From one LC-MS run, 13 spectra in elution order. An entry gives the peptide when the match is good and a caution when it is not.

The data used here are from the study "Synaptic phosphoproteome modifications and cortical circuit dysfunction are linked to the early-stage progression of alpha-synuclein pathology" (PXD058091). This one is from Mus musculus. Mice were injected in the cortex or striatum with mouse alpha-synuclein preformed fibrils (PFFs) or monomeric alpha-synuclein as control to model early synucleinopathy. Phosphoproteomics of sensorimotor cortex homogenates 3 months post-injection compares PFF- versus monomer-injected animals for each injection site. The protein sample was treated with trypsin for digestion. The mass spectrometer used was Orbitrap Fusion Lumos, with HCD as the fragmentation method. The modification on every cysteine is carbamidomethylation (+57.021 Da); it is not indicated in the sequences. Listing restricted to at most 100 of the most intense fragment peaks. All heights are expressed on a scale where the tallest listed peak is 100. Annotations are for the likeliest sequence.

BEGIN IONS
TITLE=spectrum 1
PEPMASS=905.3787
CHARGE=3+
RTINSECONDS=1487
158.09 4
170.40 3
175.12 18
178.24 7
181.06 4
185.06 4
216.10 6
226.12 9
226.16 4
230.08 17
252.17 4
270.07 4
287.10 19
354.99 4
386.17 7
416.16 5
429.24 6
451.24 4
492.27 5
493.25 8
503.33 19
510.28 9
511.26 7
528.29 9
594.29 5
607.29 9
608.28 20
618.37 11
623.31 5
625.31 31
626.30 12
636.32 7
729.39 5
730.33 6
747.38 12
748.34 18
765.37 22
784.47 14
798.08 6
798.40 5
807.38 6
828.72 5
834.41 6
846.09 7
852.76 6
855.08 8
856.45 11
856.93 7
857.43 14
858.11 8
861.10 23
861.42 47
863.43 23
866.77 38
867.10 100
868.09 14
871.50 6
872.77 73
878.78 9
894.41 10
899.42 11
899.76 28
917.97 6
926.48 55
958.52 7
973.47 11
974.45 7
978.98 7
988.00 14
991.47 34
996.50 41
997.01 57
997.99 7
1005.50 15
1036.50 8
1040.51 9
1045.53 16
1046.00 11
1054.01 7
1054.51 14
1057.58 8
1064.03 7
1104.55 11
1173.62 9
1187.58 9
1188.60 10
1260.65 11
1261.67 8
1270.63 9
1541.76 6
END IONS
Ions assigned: 175.12 y1, 503.33 y4, 252.17 y4²⁺, 618.37 y5, 747.38 y6, 991.47 y8, 1104.55 y9, 230.08 b2, 287.10 b3, 386.17 b4, 730.33 b7, 158.09 y1-NH3, 729.39 y6-H2O, 973.47 y8-H2O, 974.45 y8-NH3, 1187.58 y10-H3PO4, 594.29 y10-H3PO4²⁺, 270.07 b3-NH3
Candidates, best first:
- NDGVKESSESTNT(ph)T(ph)IEDEDTKVR	25%
- NDGVKESSES(ph)TNTT(ph)IEDEDTKVR	25%
- NDGVKESSEST(ph)NTT(ph)IEDEDTKVR	15%
- NDGVKESS(ph)ESTNTT(ph)IEDEDTKVR	15%

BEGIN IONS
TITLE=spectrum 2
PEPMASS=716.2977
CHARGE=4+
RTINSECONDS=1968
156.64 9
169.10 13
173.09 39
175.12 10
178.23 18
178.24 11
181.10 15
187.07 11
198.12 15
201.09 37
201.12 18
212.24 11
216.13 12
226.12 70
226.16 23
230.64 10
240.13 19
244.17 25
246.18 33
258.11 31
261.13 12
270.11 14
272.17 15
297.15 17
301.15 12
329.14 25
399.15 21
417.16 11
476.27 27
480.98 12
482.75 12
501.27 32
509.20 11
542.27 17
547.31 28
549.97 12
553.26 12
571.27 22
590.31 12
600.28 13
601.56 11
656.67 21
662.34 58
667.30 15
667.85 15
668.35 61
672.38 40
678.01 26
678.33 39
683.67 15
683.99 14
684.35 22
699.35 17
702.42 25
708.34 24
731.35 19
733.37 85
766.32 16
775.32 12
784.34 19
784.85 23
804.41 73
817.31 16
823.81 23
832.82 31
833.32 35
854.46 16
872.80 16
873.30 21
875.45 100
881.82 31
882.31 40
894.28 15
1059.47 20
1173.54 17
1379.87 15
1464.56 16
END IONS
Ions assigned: 246.18 y2, 476.27 y4, 547.31 y5, 662.34 y6, 733.37 y7, 804.41 y8, 875.45 y9, 201.09 b2, 258.11 b3, 329.14 b4, 881.82 b16²⁺, 542.27 y11-NH3²⁺, 832.82 b16-H3PO4²⁺, 872.80 b16-H2O²⁺, 873.30 b16-NH3²⁺, 173.09 a2, 301.15 a4, 297.15 int PQA, 417.16 int GTEE, 833.32 b16-H3PO4²⁺ 13C, 882.31 b16²⁺ 13C
Candidates, best first:
- AEGAGTEEEGT(ph)PKES(ph)EPQAAADATEVK	50%
- AEGAGT(ph)EEEGT(ph)PKESEPQAAADATEVK	30%
- AEGAGT(ph)EEEGTPKES(ph)EPQAAADATEVK	10%

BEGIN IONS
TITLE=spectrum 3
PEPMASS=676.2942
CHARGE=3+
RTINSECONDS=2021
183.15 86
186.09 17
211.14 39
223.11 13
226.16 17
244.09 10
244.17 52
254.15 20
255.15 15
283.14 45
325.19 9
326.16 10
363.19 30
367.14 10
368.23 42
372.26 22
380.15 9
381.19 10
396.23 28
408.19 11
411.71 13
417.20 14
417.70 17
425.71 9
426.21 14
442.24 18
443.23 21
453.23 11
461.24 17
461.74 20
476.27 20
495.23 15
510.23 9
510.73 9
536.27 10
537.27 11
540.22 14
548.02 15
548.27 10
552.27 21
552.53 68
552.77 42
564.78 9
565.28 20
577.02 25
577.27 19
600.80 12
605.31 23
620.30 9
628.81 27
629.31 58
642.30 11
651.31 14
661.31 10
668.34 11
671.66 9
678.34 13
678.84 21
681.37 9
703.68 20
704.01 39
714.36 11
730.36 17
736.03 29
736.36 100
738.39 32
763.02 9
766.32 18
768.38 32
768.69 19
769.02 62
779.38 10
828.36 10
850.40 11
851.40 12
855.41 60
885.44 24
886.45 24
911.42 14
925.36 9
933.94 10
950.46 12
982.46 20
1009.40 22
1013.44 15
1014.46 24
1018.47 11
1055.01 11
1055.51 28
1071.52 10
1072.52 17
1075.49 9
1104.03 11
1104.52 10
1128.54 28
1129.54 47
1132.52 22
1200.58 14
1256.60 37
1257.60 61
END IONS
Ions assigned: 363.19 y3, 476.27 y4, 605.31 y5, 768.38 y6, 855.41 y7, 1018.47 y8, 1075.49 y9, 1132.52 y10, 540.22 b4, 766.32 b6, 1009.40 b9, 442.24 b4-H3PO4, 668.34 b6-H3PO4, 911.42 b9-H3PO4
Candidates, best first:
- TTRT(ph)PEEGGYSYEISEK	40%
- T(ph)TRTPEEGGYSYEISEK	25%
- TT(ph)RTPEEGGYSYEISEK	20%

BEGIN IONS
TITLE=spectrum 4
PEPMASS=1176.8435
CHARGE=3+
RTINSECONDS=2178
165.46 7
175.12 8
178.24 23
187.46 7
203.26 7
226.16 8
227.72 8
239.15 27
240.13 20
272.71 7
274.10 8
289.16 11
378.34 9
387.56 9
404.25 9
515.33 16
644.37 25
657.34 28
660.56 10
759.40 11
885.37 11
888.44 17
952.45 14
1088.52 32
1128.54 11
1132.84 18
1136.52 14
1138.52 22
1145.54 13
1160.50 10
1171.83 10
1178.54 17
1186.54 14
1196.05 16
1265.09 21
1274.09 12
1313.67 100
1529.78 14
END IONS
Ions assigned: 175.12 y1, 289.16 y2, 515.33 y4, 644.37 y5, 759.40 y6, 888.44 y7, 1088.52 y9, 1313.67 y11, 657.34 y11²⁺, 1160.50 b11, 1186.54 y21-H3PO4²⁺, 239.15 b2-H2O, 240.13 b2-NH3, 226.16 int KP
Candidates, best first:
- QKSDAEEDGVTGS(ph)QDEEDSKPKAEEDEILNR	45%
- QKSDAEEDGVTGSQDEEDS(ph)KPKAEEDEILNR	30%
- QKSDAEEDGVT(ph)GSQDEEDSKPKAEEDEILNR	10%
- QKS(ph)DAEEDGVTGSQDEEDSKPKAEEDEILNR	5%

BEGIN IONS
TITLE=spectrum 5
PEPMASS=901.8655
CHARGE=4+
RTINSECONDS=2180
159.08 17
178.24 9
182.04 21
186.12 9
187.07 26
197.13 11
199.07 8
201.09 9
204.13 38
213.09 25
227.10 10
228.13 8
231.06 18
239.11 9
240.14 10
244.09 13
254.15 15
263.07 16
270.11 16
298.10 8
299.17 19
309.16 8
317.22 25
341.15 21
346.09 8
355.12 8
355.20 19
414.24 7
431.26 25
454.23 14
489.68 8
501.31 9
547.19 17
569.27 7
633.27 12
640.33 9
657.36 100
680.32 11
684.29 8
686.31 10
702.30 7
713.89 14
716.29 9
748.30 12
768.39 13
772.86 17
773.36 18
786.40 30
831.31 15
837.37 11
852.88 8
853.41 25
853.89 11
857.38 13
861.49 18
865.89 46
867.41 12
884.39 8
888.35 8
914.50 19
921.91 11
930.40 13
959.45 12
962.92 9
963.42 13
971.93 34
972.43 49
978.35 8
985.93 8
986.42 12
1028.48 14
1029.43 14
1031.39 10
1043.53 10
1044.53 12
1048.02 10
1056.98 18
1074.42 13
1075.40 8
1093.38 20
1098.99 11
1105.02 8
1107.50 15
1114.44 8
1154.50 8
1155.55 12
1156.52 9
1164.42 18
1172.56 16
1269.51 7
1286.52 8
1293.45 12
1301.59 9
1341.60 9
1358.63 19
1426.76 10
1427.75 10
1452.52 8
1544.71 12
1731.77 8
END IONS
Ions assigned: 204.13 y2, 317.22 y3, 431.26 y4, 657.36 y6, 786.40 y7, 914.50 y8, 1043.53 y9, 1358.63 y12, 1544.71 y14, 772.86 y14²⁺, 837.37 y15²⁺, 865.89 y16²⁺, 930.40 y17²⁺, 263.07 b2, 633.27 b6, 748.30 b7, 978.35 b9, 489.68 b9²⁺, 1093.38 b10, 547.19 b10²⁺, 1164.42 b11, 1293.45 b12, 186.12 y2-H2O, 414.24 y4-NH3, 640.33 y6-NH3, 768.39 y7-H2O, 1155.55 y10-NH3, 1341.60 y12-NH3, 857.38 y16-NH3²⁺, 921.91 y17-NH3²⁺, 971.93 y18-H3PO4²⁺, 1028.48 y19-H3PO4²⁺, 1056.98 y20-H3PO4²⁺, 1107.50 y21-H3PO4²⁺, 199.07 b2-CH4SO, 569.27 b6-CH4SO, 684.29 b7-CH4SO, 159.08 int TG, 187.07 int DA, 201.09 int AE, 227.10 int EP, 228.13 int NL, 231.06 int DD, 244.09 int QD, 341.15 int PEN, 346.09 int DDD, 355.20 int KEP, 454.23 int PENL, 773.36 y14²⁺ 13C, 972.43 y18-H3PO4²⁺ 13C, 1044.53 y9 13C
Candidates, best first:
- DM(ox)KGGQDDDDAETGLT(ph)EGEGEGEEEKEPENLGK	98%
Modifications: oxidation on M2 and phosphorylation on T16
Precursor mass error: +3.5 ppm

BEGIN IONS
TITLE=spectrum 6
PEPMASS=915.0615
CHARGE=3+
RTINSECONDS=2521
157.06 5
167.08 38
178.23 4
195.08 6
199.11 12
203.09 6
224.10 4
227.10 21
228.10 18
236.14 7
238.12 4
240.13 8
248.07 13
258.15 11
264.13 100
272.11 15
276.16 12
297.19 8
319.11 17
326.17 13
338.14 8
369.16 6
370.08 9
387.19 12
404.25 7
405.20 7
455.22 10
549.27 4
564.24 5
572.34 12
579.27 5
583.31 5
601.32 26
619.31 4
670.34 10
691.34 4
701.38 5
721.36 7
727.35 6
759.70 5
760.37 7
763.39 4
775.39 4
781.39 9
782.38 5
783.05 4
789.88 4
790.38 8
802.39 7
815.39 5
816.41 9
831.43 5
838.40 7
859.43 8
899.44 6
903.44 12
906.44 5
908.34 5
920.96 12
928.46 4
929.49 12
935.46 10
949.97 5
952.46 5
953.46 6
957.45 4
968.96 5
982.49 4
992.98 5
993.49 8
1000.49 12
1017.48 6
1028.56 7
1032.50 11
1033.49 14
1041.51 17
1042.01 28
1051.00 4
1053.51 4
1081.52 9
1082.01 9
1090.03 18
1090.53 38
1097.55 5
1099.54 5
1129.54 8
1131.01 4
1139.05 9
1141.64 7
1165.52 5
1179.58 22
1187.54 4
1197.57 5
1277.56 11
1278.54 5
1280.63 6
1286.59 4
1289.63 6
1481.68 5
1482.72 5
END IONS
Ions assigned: 276.16 y2, 405.20 y3, 601.32 y5, 1277.56 y10, 1187.54 y22²⁺, 203.09 b2, 370.08 b3, 258.15 y2-H2O, 387.19 y3-H2O, 583.31 y5-H2O, 670.34 y6-H3PO4, 935.46 y8-H3PO4, 1179.58 y10-H3PO4, 1280.63 y11-H3PO4, 920.96 y17-H3PO4²⁺, 992.98 y19-H3PO4²⁺, 1041.51 y20-H3PO4²⁺, 1090.03 y21-H3PO4²⁺, 272.11 b3-H3PO4, 369.16 b4-H3PO4, 326.17 int PVE, 455.22 int PVEE, 993.49 y19-H3PO4²⁺ 13C, 1042.01 y20-H3PO4²⁺ 13C, 1090.53 y21-H3PO4²⁺ 13C
Candidates, best first:
- MAS(ph)PPPSGPPSAAHTPFHQS(ph)PVEEK	95%
Modifications: phosphorylation on S3 and phosphorylation on S20
Precursor mass error: +2.8 ppm

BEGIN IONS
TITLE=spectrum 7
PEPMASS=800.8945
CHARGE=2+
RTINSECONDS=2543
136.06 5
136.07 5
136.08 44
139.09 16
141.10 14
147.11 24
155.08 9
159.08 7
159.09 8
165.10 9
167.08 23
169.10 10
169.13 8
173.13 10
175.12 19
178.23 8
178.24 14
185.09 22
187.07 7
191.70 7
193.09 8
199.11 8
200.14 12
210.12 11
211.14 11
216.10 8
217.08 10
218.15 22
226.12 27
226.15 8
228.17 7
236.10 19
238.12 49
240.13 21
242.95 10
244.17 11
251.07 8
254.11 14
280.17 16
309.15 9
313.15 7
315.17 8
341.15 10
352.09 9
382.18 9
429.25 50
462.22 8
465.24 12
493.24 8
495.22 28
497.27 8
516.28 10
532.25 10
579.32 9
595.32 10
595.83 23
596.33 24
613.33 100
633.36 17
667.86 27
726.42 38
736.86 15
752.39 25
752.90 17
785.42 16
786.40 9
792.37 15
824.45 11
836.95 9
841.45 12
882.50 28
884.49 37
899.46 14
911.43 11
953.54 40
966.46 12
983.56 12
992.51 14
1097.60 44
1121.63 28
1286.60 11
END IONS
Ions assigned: 147.11 y1, 429.25 y4, 516.28 y5, 613.33 y6, 726.42 y7, 882.50 y9, 953.54 y10, 1121.63 y12, 736.86 y15²⁺, 226.12 b3, 313.15 b4, 315.17 y3-NH3, 595.32 y6-H2O, 595.83 y13-H3PO4²⁺, 382.18 b5-H3PO4, 792.37 parent-NH3²⁺, 240.13 int PAA, 352.09 int PSS(ph), 596.33 y13-H3PO4²⁺ 13C
Candidates, best first:
- GAPSS(ph)PAAGVLPSPQGK	99%
Modifications: phosphorylation on S5
Precursor mass error: +5.4 ppm

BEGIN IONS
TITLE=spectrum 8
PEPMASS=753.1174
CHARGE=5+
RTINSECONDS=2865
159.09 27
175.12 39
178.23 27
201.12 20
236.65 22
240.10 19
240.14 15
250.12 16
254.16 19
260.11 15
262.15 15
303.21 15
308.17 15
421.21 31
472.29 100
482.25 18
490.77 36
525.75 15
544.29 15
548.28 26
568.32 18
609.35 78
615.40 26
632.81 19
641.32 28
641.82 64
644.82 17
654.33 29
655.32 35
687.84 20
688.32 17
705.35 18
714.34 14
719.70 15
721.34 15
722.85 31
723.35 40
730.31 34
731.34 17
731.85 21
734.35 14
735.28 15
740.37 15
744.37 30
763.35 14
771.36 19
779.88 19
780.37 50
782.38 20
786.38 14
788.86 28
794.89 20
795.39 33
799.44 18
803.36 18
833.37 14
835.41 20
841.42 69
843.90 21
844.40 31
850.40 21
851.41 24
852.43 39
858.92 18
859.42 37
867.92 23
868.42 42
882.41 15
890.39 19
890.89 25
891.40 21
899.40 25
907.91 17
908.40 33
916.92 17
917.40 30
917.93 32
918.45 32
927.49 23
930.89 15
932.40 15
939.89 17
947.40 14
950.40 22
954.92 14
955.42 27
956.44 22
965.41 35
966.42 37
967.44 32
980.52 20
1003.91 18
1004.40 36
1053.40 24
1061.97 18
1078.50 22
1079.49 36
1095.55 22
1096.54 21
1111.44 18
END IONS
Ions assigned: 175.12 y1, 262.15 y2, 472.29 y4, 236.65 y4²⁺, 609.35 y5, 852.43 y7, 980.52 y8, 490.77 y8²⁺, 1095.55 y9, 548.28 y9²⁺, 641.32 y10²⁺, 722.85 y11²⁺, 482.25 y11³⁺, 779.88 y12²⁺, 882.41 y21³⁺, 308.17 b3, 950.40 b9, 735.28 b19³⁺, 835.41 y7-NH3, 632.81 y10-NH3²⁺, 714.34 y11-NH3²⁺, 771.36 y12-NH3²⁺, 932.40 b9-H2O, 1003.91 b18-H3PO4²⁺, 159.09 imm. W, 723.35 y11²⁺ 13C, 1004.40 b18-H3PO4²⁺ 13C
Candidates, best first:
- IGHHSTSDDS(ph)SAYRS(ph)VDEVNYWDKQDHPISR	15%
- IGHHSTSDDS(ph)S(ph)AYRSVDEVNYWDKQDHPISR	10%
- IGHHSTSDDSS(ph)AYRS(ph)VDEVNYWDKQDHPISR	10%
- IGHHSTSDDS(ph)SAY(ph)RSVDEVNYWDKQDHPISR	5%

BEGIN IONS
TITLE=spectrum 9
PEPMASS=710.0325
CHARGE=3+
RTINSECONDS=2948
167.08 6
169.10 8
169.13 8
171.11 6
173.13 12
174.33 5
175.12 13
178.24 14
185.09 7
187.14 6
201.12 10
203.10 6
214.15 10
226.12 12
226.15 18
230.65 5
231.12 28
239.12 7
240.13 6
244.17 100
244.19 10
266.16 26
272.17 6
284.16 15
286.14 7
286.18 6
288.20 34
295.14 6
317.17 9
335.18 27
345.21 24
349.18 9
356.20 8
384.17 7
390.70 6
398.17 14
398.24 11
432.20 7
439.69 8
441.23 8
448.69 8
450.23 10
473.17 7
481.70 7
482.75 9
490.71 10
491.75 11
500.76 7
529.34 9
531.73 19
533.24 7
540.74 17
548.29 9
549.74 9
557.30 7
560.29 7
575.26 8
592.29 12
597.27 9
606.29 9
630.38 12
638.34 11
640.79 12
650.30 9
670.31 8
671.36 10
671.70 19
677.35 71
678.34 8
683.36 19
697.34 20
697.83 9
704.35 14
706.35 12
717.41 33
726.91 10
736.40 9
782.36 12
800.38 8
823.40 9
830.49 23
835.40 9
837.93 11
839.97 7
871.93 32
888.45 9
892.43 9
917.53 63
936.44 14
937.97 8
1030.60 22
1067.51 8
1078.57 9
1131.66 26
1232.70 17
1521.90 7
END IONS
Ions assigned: 244.17 y2, 345.21 y3, 529.34 y5, 630.38 y6, 717.41 y7, 830.49 y8, 917.53 y9, 1030.60 y10, 1131.66 y11, 1232.70 y12, 266.16 b2, 398.17 b6²⁺, 448.69 b7²⁺, 549.74 b9²⁺, 606.29 b10²⁺, 706.35 b12²⁺, 800.38 b14²⁺, 892.43 b16²⁺, 226.15 y2-H2O, 398.24 y4-H2O, 726.91 y14-H2O²⁺, 335.18 b3-H3PO4, 560.29 b5-H3PO4, 697.34 b6-H3PO4, 349.18 b6-H3PO4²⁺, 439.69 b7-H2O²⁺, 450.23 b8-H3PO4²⁺, 500.76 b9-H3PO4²⁺, 540.74 b9-H2O²⁺, 557.30 b10-H3PO4²⁺, 597.27 b10-H2O²⁺, 640.79 b11-H2O²⁺, 697.83 b12-NH3²⁺, 704.35 parent-NH3³⁺, 173.13 int LS-CO, 185.09 int TT-H2O, 201.12 int LS, 203.10 int TT, 226.12 int PQ, 239.12 int HT, 286.18 int TLA
Candidates, best first:
- KHS(ph)PQHTTTLSLSTLATPK	99%
Modifications: phosphorylation on S3
Precursor mass error: +1.5 ppm

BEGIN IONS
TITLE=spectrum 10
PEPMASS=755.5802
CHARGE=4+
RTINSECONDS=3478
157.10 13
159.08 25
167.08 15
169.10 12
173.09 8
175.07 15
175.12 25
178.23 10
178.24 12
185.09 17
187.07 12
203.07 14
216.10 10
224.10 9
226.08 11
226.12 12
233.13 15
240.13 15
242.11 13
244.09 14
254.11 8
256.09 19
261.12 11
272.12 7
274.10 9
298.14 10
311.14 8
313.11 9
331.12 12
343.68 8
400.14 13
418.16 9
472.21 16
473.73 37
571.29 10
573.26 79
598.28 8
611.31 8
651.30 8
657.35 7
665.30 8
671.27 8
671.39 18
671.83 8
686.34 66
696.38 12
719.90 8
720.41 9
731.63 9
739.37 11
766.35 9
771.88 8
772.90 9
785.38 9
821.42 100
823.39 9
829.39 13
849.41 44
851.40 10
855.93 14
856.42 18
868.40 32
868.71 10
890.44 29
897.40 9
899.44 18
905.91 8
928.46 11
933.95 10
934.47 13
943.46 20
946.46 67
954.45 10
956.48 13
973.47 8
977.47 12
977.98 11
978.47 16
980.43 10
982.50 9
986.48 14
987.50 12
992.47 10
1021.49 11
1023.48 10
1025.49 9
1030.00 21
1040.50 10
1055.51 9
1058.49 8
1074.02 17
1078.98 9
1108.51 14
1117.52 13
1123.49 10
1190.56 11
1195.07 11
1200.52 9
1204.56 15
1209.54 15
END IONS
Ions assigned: 175.12 y1, 472.21 y3, 573.26 y4, 686.34 y5, 343.68 y5²⁺, 849.41 y6, 946.46 y7, 473.73 y7²⁺, 772.90 y12²⁺, 821.42 y13²⁺, 1078.98 y18²⁺, 1209.54 y21²⁺, 159.08 b2, 274.10 b3, 418.16 b5, 928.46 y7-H2O, 855.93 y14-H3PO4²⁺, 899.44 y15-H3PO4²⁺, 986.48 y17-H3PO4²⁺, 1030.00 y18-H3PO4²⁺, 1200.52 y21-H2O²⁺, 256.09 b3-H2O, 400.14 b5-H2O, 671.27 b8-H2O, 157.10 int PS-CO, 167.08 int PS-H2O, 175.07 int SS, 185.09 int PS, 203.07 int SD, 224.10 int SGP-H2O, 233.13 int PY-CO, 242.11 int SGP, 254.11 int PSS-H2O, 261.12 int PY, 272.12 int PSS, 696.38 int PPRTPF
Candidates, best first:
- ASDSGPSSSSSSSSS(ph)PPRTPFPYITCHR	95%
Modifications: phosphorylation on S15
Precursor mass error: +3.4 ppm

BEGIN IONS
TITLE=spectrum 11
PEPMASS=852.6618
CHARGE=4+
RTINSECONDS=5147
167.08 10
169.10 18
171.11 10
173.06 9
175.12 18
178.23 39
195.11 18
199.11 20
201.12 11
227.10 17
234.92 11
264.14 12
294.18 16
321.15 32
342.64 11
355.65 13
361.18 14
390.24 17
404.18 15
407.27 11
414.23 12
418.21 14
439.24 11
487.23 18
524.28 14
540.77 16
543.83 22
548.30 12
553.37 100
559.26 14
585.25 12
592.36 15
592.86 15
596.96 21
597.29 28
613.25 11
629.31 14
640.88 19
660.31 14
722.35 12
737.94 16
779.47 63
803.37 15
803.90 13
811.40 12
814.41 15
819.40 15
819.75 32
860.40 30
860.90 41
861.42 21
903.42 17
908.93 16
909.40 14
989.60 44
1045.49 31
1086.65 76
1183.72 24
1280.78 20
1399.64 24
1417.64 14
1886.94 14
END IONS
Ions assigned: 553.37 y5, 779.47 y7, 390.24 y7²⁺, 989.60 y9, 1086.65 y10, 543.83 y10²⁺, 1183.72 y11, 592.36 y11²⁺, 1280.78 y12, 640.88 y12²⁺, 737.94 y14²⁺, 487.23 b4, 903.42 b8, 1045.49 b10, 1417.64 b14-H3PO4, 294.18 int PPV, 407.27 int PPVL
Candidates, best first:
- YSVHSIDTAATSTT(ph)PPGS(ph)PPPPPPLPEPPVLK	35%
- YSVHSIDTAATS(ph)TTPPGS(ph)PPPPPPLPEPPVLK	15%
- YSVHSIDTAATST(ph)TPPGS(ph)PPPPPPLPEPPVLK	10%
- YSVHSIDTAAT(ph)STTPPGS(ph)PPPPPPLPEPPVLK	10%

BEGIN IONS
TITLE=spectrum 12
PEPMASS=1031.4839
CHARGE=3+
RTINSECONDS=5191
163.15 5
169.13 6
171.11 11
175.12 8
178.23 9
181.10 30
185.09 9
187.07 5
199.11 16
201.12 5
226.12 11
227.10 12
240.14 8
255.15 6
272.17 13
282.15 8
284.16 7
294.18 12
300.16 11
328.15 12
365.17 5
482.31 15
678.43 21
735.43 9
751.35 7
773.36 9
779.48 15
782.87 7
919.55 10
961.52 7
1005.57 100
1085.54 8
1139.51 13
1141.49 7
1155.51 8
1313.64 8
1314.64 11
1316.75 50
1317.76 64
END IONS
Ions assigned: 175.12 y1, 272.17 y2, 482.31 y4, 678.43 y6, 779.48 y7, 1005.57 y9, 1316.75 y12, 187.07 b2, 300.16 b3, 255.15 y2-NH3, 282.15 b3-H2O, 171.11 int PT-CO, 181.10 int PT-H2O, 199.11 int PT, 227.10 int PE, 294.18 int PVP, 328.15 int PET, 1317.76 y12 13C
Candidates, best first:
- DAIQKQAS(ph)EDSNDLT(ph)PTLPETPVPLPR	40%
- DAIQKQASEDS(ph)NDLT(ph)PTLPETPVPLPR	30%
- DAIQKQAS(ph)EDS(ph)NDLTPTLPETPVPLPR	20%

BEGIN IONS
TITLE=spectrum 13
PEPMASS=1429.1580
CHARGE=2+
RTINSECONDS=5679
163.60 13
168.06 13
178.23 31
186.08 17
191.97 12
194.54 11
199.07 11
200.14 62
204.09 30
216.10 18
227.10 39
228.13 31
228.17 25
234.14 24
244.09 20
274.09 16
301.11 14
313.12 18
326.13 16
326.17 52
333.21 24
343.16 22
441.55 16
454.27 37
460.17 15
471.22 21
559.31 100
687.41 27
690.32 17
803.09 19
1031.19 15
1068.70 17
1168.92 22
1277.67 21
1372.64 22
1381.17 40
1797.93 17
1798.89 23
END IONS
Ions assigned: 234.14 y2, 333.21 y3, 559.31 y5, 687.41 y6, 1277.67 y11, 228.13 b2, 343.16 b3, 471.22 b4, 1797.93 y16-NH3, 326.13 b3-NH3, 200.14 a2, 326.17 int PEV, 454.27 int KPEV
Candidates, best first:
- NIDQS(ph)EFEGFSFVNSEFLKPEVKS	45%
- NIDQSEFEGFS(ph)FVNSEFLKPEVKS	40%